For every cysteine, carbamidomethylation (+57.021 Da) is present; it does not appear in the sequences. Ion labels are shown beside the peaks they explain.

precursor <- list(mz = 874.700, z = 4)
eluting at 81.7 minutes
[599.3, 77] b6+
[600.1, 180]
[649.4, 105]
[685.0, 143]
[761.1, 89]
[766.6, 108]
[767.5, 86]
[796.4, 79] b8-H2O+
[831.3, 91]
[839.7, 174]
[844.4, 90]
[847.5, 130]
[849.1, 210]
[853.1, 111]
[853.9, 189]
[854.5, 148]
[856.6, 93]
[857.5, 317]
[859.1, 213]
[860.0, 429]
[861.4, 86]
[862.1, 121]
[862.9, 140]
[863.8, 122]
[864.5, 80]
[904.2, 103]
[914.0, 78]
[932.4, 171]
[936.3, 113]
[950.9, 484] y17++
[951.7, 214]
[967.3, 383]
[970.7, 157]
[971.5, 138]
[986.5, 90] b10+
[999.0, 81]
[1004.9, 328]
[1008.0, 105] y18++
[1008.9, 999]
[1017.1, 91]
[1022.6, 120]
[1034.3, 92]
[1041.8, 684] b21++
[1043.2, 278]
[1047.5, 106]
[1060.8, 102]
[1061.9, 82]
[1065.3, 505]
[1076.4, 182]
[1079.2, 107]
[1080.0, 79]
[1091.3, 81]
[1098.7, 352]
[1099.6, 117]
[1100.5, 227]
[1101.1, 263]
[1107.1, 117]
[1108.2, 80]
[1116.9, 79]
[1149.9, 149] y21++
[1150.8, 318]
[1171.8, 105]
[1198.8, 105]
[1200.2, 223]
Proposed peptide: AAQSQLSQGDLVVAIDGVNTDTMTHLEAQNKIK
Estimated probability: 0.90
PTMs: none
Intensity explained: 14%
Bond coverage: 6 of 32
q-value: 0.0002
Protein: LIM domain-binding protein 3 (Ldb3, Q9JKS4)
Protein's organism: Mus musculus

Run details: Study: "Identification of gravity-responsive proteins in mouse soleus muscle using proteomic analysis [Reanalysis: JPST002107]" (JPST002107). Taxonomy: Mus musculus. Peptides were produced with trypsin as the protease. Data acquired on LTQ Orbitrap Elite. Expect fragment mass errors of up to 0.5 m/z.